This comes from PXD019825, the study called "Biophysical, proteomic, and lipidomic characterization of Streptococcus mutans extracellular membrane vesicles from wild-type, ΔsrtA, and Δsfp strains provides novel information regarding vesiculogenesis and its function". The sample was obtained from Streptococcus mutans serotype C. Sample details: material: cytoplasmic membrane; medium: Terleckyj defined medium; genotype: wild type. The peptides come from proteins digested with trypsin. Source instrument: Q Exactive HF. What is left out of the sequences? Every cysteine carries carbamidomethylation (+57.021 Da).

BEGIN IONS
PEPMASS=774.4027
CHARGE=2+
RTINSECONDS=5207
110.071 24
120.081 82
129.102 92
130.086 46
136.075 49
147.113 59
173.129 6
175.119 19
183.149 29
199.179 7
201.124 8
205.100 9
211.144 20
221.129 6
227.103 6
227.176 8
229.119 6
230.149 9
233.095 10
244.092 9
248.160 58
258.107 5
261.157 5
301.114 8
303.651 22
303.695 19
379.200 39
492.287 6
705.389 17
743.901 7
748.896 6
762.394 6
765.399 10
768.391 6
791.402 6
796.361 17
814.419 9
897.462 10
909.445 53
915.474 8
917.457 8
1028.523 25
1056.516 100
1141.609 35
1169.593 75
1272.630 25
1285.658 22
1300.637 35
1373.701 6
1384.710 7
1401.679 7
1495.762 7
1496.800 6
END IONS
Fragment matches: 147.113 y1 | 248.160 y2 | 379.200 y3 | 492.287 y4 | 796.361 b6 | 909.445 b7 | 1056.516 b8 | 1169.593 b9 | 1300.637 b10 | 1401.679 b11 | 129.102 y1-H2O | 130.086 y1-NH3 | 230.149 y2-H2O | 221.129 a2 | 1028.523 a8 | 1141.609 a9 | 765.399 precursor-H2O(2+) | 205.100 int. MT-CO | 233.095 int. MT | 261.157 int. LF | 120.081 imm. F
Leading candidate: FTDRFELFIMTK (prob. 99%)
PTMs: none | Calculated mass: 1546.7854 Da | Precursor mass error: +3.5 ppm | Matched intensity: 66% | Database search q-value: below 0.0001 | Source protein: Lysine--tRNA ligase (lysS, Q8DUW8) | Residues: 404-415